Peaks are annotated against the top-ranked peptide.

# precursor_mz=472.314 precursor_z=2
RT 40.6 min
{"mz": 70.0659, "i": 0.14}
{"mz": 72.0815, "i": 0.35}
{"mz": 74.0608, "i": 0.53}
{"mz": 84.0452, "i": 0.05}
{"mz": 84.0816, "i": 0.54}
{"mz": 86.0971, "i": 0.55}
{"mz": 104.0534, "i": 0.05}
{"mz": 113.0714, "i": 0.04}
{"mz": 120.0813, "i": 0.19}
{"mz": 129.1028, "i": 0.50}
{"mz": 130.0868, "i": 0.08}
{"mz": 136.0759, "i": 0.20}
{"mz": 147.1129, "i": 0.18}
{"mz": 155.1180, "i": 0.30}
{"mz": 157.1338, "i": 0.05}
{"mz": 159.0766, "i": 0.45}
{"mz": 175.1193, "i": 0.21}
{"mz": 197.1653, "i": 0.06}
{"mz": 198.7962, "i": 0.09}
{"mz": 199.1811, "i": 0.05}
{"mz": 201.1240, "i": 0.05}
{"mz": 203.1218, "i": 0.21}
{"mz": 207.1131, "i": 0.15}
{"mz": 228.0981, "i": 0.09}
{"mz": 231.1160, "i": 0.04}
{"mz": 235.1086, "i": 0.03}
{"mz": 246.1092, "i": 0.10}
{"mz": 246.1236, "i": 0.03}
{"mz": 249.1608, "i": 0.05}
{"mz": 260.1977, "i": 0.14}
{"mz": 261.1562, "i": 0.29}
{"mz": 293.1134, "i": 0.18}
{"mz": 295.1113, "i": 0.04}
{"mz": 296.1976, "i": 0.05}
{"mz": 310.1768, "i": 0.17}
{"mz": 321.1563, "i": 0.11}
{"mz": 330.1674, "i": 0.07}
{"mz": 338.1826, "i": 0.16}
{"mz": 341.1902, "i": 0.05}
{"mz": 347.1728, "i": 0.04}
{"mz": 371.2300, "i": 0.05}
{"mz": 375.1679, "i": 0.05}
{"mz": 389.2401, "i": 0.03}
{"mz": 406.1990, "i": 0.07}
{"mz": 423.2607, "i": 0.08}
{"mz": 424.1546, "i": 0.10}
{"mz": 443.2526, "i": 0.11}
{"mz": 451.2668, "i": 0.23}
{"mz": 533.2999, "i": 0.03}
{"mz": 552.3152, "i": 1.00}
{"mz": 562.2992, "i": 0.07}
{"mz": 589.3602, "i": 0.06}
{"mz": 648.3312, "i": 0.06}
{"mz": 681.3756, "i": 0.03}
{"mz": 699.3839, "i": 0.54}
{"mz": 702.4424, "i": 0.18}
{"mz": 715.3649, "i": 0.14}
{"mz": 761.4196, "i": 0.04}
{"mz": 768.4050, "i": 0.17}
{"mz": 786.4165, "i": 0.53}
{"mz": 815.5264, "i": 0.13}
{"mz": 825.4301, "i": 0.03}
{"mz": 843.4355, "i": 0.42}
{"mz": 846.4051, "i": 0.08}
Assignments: 86.0971 [immonium L/I], 84.0816 [immonium K-NH3], 129.1028 [y(1)-H2O], 702.4424 [y(6)], 147.1129 [y(1)], 260.1977 [y(2)], 815.5264 [y(7)], 130.0868 [y(1)-NH3], 589.3602 [y(5)], 371.2300 [y(3)-H2O], 84.0452 [immonium E-H2O], 389.2401 [y(3)]
Match: KLLSIELK
Estimated confidence: 0.90
Formula: C44H82N10O12
Theoretical neutral mass: 942.6114 Da
Intensity explained: 23%
Bond coverage: 6 of 7
Source protein: Nuclease SbcCD subunit C (sbcC, A0AAE6M7S3)
Protein positions: 345-352
Probable second peptide in the scan: TGSFTLYR/2 at m/z 472.75, with 159.0766 [b(2)], 175.1193 [y(1)], 246.1092 [b(3)], 338.1826 [y(2)], 451.2668 [y(3)], 552.3152 [y(4)], 699.3839 [y(5)], 786.4165 [y(6)], 843.4355 [y(7)]

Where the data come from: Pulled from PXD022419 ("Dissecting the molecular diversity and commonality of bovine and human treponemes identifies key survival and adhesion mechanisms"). Sample conditions: organism: Treponema phagedenis; material: cell pellet. Digest: trypsin. Source instrument: Q Exactive.